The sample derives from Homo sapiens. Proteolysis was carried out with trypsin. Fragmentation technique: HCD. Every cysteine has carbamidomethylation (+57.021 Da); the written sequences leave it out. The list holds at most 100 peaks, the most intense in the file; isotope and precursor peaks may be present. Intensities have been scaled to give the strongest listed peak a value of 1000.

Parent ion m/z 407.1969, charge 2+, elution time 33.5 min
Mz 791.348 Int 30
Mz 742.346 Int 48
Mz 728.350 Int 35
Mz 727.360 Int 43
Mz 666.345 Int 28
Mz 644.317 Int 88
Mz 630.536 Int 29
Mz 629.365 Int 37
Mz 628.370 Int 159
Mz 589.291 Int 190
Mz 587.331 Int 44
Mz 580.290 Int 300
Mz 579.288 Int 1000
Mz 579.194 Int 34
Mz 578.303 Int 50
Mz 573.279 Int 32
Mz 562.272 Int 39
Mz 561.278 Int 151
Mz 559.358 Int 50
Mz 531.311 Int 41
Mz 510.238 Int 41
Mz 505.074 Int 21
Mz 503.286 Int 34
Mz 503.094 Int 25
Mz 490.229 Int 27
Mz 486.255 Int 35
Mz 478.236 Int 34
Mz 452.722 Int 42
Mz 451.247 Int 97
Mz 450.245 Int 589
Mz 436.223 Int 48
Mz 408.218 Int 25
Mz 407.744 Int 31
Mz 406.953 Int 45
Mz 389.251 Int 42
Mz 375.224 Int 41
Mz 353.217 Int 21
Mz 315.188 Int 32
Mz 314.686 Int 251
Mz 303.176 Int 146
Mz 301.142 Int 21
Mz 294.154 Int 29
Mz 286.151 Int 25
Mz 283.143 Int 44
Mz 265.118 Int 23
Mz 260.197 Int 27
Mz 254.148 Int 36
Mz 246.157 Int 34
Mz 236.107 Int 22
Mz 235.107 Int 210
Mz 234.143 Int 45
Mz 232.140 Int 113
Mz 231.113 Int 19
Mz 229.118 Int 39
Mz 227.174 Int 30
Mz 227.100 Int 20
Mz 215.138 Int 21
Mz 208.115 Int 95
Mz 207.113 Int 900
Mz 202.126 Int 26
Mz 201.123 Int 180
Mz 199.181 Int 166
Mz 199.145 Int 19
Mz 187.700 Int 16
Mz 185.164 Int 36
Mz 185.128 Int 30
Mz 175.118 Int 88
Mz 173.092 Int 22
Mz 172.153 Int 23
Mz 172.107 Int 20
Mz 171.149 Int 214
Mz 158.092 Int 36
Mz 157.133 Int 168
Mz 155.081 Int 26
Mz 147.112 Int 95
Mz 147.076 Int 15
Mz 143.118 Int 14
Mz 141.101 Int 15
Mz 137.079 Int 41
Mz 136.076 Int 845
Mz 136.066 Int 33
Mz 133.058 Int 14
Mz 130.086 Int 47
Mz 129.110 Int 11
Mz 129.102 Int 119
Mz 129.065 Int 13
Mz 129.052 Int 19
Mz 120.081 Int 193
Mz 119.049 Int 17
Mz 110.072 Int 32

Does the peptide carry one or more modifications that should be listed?
Yes (deamidation on Q3).

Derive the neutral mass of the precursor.
M = (m/z − 1.00728) × 2 = 812.379 Da.

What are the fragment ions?
y(1) = 175.118; y(2) = 232.140; y(3) = 303.176; y(4) = 450.245; y(5) = 579.288; y(6) = 742.346; b(2) = 235.107; y(1)-NH3 = 158.092; y(3)-NH3 = 286.151; a(2) = 207.113; int AG = 129.065; immonium F = 120.081; immonium Y = 136.076; immonium Y M+1 = 137.079; a(2) M+1 = 208.115; y(4) M+1 = 451.247; y(5) M+1 = 580.290

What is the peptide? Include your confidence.
1. AYQ[+0.9840]FAGR (prob. 99%)

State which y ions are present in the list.
y1, y2, y3, y4, y5 and y6.

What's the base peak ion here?
You are looking at y(5) at m/z 579.288, which corresponds to the last 5 residues (QFAGR), charge 1+.

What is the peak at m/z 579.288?
The ion observed at m/z 579.288 is y(5). It represents the last 5 residues (QFAGR), charge 1+.